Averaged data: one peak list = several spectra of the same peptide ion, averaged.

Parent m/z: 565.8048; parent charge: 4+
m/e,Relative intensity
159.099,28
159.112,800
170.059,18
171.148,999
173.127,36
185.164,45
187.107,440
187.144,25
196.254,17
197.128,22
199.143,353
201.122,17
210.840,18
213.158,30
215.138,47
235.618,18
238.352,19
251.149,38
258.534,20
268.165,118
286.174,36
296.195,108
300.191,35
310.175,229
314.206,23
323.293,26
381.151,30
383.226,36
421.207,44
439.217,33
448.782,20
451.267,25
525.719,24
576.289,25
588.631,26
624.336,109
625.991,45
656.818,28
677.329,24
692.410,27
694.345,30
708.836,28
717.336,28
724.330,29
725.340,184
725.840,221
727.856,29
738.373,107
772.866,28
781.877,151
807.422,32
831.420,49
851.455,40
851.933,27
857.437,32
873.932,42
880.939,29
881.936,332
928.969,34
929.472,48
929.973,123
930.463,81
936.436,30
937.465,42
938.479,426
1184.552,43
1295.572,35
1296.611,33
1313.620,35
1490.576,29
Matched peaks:
310.18 y2
439.22 y3
624.34 y5
738.37 y6
851.46 y7
1296.61 y10
725.34 y11++
781.88 y12++
831.42 y13++
881.94 y14++
938.48 y15++
625.99 y15+++
199.14 b2
286.17 b3
421.21 y3-H2O
772.87 y12-H2O++
929.47 y15-H2O++
929.97 y15-NH3++
268.17 b3-H2O
171.15 a2
159.11 internal VS-CO
173.13 internal TV-CO
185.16 internal VL-CO
187.11 internal VS
187.14 internal LT-CO
197.13 internal LT-H2O
201.12 internal TV
213.16 internal VL
215.14 internal LT
296.20 internal VLT-H2O
300.19 internal SVL
314.21 internal VLT
725.84 y11++ isotope
930.46 y15-NH3++ isotope
Proposed sequence: VVSVLTVLH[Oxidation]QDW[Oxidation]LNGKEYK (0.99)
PTMs: oxidation on H9 and oxidation on W12
Theoretical neutral mass: 2259.1899 Da
Matched intensity: 84%
Cleavages seen: 13 of 18
Residues the ladder does not order: Q10-W12, G15-K16, Y18-K19

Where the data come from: Precursors were fragmented using HCD.